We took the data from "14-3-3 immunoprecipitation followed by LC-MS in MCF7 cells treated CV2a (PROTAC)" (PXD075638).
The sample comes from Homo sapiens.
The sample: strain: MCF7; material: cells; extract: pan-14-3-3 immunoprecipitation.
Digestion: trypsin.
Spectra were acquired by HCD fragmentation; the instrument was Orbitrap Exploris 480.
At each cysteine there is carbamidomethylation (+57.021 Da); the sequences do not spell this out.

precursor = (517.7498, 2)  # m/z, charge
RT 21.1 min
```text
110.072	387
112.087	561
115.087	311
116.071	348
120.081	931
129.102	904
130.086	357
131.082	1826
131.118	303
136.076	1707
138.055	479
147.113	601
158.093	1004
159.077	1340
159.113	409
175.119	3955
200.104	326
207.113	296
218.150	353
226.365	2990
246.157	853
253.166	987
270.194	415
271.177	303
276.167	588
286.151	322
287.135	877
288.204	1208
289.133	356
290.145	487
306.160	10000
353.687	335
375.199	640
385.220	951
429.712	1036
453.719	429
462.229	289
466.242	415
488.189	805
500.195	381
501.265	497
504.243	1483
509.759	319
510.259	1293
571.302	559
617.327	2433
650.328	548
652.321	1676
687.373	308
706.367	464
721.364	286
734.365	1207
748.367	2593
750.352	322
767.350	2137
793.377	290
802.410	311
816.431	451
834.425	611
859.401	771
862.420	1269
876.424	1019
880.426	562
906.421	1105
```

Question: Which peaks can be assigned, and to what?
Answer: y1 = 175.119, y2 = 246.157, y3 = 375.199, y4 = 504.243, y5 = 617.327, y6 = 748.367, y7 = 876.424, b2 = 159.077, b3 = 287.135, y1-NH3 = 158.093, y7-NH3 = 859.401, y7-H2O++ = 429.712, a2 = 131.082, R-NH3 immonium = 112.087

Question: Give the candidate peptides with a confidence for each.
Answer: SAQMLEEAR [0.99]

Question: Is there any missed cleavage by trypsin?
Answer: There are none.

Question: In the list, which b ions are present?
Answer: b2 and b3.

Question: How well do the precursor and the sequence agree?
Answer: -1.2 ppm, based on a calculated m/z of 517.7504.

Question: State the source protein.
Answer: ELKS/Rab6-interacting/CAST family member 1 (ERC1, Q8IUD2), residues 807 to 815.